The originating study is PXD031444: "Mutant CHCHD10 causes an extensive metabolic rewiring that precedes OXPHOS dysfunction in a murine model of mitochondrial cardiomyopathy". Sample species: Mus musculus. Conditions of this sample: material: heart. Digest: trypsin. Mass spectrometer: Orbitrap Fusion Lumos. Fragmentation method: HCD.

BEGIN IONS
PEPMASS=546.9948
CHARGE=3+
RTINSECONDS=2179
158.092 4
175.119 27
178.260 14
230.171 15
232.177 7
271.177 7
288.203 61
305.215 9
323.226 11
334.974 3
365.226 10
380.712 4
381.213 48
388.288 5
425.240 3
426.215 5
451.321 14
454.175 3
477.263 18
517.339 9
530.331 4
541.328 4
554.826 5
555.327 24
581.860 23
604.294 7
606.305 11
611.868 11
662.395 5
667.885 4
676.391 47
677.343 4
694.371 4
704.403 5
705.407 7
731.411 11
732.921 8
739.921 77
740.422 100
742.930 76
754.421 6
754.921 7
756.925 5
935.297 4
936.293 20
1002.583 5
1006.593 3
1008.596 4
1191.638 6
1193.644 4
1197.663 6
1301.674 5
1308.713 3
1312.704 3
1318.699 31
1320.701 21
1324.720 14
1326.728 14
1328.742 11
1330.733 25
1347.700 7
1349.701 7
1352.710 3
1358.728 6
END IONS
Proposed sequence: (+304.21)-GDEAK(+304.21)LEIR [99%]
Formula: C59[13C]14H125N15[15N]4O22 | Bonds covered: 7 of 8 | Organism: Mus musculus | Measured neutral mass: 1637.963 Da | Residues whose order the peaks leave open: G1-D2
Marked peaks: 288.203 [y2], 676.391 [b7++], 175.119 [y1], 555.327 [b5++], 581.860 [y7++], 477.263 [b2], 611.868 [b6++], 606.305 [b3], 305.215 [tag ion], 517.339 [y6++], 271.177 [y2-NH3], 677.343 [b4], 530.331 [y4], 158.092 [y1-NH3]